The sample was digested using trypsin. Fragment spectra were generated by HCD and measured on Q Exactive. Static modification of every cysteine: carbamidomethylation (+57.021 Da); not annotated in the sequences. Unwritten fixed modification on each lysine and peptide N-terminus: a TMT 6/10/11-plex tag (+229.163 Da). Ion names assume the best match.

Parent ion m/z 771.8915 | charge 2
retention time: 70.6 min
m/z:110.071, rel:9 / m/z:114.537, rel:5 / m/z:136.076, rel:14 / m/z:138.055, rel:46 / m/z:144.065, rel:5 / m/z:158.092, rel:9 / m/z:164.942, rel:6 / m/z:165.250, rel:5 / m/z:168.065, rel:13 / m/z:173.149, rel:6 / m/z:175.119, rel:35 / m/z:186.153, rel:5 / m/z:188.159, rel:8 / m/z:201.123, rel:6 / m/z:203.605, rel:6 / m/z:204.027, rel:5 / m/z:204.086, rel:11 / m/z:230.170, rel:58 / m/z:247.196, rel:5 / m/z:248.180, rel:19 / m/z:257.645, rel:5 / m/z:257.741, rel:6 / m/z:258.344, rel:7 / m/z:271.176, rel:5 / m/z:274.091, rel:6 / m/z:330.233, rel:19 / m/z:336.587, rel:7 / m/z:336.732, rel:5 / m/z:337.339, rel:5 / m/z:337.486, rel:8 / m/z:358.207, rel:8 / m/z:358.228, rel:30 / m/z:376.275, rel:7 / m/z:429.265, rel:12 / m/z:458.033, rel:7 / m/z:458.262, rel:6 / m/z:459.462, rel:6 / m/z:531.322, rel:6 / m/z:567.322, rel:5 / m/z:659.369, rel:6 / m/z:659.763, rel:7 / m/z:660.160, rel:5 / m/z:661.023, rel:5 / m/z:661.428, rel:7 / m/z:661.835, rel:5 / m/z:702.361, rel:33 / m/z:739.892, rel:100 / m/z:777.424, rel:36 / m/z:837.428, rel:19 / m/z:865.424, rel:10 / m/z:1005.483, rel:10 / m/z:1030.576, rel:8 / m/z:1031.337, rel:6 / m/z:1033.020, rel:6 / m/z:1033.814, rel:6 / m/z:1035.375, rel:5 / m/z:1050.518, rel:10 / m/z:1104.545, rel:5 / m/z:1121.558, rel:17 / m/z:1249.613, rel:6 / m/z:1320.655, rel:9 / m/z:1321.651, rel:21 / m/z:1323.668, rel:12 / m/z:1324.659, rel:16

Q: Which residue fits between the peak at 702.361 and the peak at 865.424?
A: The match is tyrosine (Y): gap 163.063, residue mass 163.063.

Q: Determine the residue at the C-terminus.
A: Residue: arginine (R).

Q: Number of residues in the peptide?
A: The peptide is 12 residues long.

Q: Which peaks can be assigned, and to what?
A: 175.119 [y1+]; 531.322 [y5+]; 358.228 [b1+]; 429.265 [b2+]; 702.361 [b5+]; 865.424 [b6+]; 158.092 [y1-NH3+]; 271.176 [y2-NH3+]; 358.207 [y3-NH3+]; 777.424 [y7-CH4SO+]; 1050.518 [y10-CH4SO+]; 1121.558 [y11-CH4SO+]; 1005.483 [b8-CH4SO+]; 1104.545 [b9-CH4SO+]; 330.233 [a1+]; 837.428 [a6+]; 739.892 [precursor-CH4SO++]; 136.076 [Y immonium]; 230.170 [tag ion]

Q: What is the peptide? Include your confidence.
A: QATGDYM(ox)GVSLR (very high)

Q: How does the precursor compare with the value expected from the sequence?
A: Expected m/z 771.8928; deviation -1.7 ppm.

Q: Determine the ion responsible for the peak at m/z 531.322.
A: m/z 531.322 corresponds to y5+, i.e. the last 5 residues (GVSLR), charge 1+.

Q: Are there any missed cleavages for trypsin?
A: Zero missed sites.

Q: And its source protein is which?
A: Laminin subunit alpha-5 (Lama5, Q61001), residues 2793 to 2804 (other genes whose proteins hold it: 1).